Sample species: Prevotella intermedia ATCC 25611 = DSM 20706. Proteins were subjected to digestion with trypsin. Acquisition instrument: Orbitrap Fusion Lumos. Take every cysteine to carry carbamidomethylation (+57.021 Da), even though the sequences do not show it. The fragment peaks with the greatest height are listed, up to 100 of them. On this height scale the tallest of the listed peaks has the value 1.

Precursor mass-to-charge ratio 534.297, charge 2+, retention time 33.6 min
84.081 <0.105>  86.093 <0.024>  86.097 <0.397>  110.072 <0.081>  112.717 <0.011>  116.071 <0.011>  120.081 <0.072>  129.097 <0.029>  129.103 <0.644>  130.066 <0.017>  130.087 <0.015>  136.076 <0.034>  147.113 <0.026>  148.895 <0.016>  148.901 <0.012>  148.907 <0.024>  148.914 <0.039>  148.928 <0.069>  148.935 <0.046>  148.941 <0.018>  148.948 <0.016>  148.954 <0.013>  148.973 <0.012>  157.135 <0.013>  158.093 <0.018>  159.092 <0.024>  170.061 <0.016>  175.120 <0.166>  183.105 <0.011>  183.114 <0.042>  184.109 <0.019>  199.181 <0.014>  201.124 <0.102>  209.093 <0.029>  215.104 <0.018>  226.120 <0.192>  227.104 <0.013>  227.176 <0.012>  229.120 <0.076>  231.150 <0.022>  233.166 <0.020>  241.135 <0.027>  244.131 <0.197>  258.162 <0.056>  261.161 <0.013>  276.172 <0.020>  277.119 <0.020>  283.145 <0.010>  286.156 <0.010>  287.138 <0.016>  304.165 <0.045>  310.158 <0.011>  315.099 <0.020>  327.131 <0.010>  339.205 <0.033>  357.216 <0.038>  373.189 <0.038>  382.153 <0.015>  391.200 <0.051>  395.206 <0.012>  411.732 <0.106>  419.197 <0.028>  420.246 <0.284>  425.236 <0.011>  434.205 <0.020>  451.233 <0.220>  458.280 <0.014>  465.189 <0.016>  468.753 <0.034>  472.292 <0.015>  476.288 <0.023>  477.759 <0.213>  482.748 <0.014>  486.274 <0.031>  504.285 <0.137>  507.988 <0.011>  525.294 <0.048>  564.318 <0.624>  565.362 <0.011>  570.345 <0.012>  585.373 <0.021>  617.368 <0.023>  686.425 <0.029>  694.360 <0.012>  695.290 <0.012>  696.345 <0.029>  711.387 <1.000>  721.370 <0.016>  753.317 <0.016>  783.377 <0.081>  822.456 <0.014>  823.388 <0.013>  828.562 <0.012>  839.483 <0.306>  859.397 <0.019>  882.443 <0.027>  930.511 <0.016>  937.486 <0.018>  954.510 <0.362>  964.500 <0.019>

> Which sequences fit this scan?
IDKFLFER (99%)

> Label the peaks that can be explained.
711.387 y5; 564.318 y4; 86.097 immonium L/I; 954.510 y7; 839.483 y6; 420.246 y6++; 451.233 y3; 477.759 y7++; 244.131 b4-NH3++; 175.120 y1; 504.285 b4; 411.732 y6-NH3++; 84.081 immonium K-NH3; 201.124 a2; 229.120 b2; 120.081 immonium F; 391.200 internal-DKF; 525.294 precursor-H2O++; 304.165 y2; 357.216 b3; 468.753 y7-H2O++; 339.205 b3-H2O; 486.274 b4-H2O; 617.368 b5; 476.288 a4; 434.205 y3-NH3; 276.172 internal-KF; 233.166 internal-FL-CO; 277.119 internal-FE; 158.093 y1-NH3; 937.486 y7-NH3; 287.138 y2-NH3; 822.456 y6-NH3; 261.161 internal-FL; 694.360 y5-NH3; 286.156 y2-H2O
Further peaks fit a co-eluting peptide: WVSPTYGMK/2 at m/z 534.76, with 147.113 y1; 373.189 b3; 696.345 y6; 783.377 y7; 882.443 y8